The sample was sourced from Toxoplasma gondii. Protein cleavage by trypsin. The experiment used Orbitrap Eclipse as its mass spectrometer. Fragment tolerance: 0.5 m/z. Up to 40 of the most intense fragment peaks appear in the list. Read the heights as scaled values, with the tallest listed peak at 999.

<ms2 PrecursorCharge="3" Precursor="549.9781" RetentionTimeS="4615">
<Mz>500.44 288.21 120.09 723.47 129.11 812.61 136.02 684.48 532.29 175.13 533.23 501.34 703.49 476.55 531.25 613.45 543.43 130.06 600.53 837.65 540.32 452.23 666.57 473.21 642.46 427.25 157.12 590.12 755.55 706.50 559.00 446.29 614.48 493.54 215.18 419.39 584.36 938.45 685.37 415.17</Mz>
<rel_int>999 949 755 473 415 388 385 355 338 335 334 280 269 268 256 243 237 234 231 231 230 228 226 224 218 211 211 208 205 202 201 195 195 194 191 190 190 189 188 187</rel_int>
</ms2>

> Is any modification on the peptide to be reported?
None.

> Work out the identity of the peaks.
y1 +R = 175.13, y2 +L = 288.21, y4 +PD = 500.44, y5 +I = 613.45, y6 +A = 684.48, y7 +A = 755.55, y8 +G = 812.61, b2 +VG = 157.12, b8 = 723.47, a2 = 129.11, b7 or y6-H2O = 666.57, y4 isotope = 501.34, y6 isotope = 685.37

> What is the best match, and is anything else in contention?
VGPNQVAGLGAAIPDLR, probability 99%